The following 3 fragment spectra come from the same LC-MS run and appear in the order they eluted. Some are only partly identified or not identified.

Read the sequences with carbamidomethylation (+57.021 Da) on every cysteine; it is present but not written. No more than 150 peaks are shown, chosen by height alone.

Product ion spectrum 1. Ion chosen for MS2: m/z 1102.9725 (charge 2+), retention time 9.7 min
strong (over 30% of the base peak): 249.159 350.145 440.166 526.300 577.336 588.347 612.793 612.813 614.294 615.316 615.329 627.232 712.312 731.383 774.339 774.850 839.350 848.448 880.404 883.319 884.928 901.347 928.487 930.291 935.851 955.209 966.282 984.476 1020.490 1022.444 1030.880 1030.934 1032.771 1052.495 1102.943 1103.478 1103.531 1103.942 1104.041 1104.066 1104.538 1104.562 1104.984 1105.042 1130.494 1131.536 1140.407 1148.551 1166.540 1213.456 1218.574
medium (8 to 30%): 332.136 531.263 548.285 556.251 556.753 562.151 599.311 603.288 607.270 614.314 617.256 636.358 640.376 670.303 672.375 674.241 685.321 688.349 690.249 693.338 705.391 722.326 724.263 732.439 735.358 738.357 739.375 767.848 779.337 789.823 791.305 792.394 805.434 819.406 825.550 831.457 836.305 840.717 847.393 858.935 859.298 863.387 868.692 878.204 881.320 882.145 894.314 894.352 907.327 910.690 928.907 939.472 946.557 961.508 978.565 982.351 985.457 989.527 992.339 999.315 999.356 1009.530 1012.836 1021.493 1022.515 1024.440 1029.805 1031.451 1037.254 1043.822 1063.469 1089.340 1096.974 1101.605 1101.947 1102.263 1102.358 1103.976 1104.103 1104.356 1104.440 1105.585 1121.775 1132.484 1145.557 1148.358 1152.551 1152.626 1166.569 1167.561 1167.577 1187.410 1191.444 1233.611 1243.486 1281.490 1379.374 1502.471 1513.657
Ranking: unassigned

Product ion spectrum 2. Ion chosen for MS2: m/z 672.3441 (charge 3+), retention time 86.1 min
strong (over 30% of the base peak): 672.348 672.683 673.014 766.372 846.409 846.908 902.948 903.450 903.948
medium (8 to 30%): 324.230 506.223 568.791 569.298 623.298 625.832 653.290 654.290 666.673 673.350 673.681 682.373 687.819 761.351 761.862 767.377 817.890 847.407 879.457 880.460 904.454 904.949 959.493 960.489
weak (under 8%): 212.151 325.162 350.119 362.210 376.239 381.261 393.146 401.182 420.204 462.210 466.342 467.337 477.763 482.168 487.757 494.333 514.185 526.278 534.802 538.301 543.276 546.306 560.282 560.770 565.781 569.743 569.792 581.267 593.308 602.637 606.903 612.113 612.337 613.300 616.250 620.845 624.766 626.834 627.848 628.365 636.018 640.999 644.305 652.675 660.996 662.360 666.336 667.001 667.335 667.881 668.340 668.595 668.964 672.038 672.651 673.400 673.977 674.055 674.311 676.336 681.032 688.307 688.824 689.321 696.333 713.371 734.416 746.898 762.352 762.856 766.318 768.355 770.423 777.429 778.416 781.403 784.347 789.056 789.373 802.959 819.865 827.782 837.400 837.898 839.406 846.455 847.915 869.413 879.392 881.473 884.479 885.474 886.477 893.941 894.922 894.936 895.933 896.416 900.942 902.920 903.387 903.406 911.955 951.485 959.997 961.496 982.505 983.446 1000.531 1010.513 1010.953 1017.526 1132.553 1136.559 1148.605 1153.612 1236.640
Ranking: unknown

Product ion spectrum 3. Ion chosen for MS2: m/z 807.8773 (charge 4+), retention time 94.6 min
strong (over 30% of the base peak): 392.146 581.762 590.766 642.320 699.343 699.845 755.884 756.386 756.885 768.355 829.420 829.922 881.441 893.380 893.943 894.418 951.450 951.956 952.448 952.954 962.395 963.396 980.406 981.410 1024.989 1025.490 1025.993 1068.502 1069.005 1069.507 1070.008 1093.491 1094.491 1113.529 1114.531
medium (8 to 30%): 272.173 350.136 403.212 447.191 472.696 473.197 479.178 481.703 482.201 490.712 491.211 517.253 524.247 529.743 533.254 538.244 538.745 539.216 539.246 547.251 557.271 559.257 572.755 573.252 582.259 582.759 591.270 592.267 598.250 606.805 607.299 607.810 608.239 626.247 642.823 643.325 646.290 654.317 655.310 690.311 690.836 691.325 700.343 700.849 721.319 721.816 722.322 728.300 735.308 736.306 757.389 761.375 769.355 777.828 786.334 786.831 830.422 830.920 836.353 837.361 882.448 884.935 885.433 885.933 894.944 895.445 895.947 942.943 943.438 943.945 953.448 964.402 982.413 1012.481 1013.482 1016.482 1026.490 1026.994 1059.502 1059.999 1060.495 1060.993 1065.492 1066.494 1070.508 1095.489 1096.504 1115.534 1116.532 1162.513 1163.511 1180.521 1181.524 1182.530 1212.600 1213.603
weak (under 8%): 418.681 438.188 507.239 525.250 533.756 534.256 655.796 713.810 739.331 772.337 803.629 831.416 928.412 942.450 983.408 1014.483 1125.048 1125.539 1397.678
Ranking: {"QDEIIDQYSNIHERHISGISHDEHAER": 0.45}
Matched peaks: y7-H2O++ = 438.188, y7++ = 447.191, y8-H2O++ = 481.703, y8-H2O++ isotope = 482.201, y8++ = 490.712, y8++ isotope = 491.211, y9-H2O++ = 538.244, y9-H2O++ isotope = 538.745, y9-H2O++ 2nd isotope = 539.246, y9++ = 547.251, p-NH3++++ = 803.629, y7 = 893.380, y8-H2O = 962.395, y8-H2O isotope = 963.396, y8-H2O 2nd isotope = 964.402, y8 = 980.406, y8 isotope = 981.410, y8 2nd isotope = 982.413, y8 3rd isotope = 983.408, b18-H2O++ = 1059.502, b18-NH3++ = 1059.999, b18-NH3++ isotope = 1060.495, b18-NH3++ 2nd isotope = 1060.993, b18++ = 1068.502, b18++ isotope = 1069.005, b18++ 2nd isotope = 1069.507, b18++ 3rd isotope = 1070.008, y9 = 1093.491, y9 isotope = 1094.491, y9 2nd isotope = 1095.489, b19++ = 1125.048

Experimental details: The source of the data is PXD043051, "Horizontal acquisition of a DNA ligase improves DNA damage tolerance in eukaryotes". The sample was obtained from Adineta vaga. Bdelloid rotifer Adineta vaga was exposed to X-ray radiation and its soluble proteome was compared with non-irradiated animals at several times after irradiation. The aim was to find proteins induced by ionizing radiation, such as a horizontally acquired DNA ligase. Recorded for this sample: material: whole animal soluble protein extract. Protease: trypsin. Which instrument? timsTOF Pro.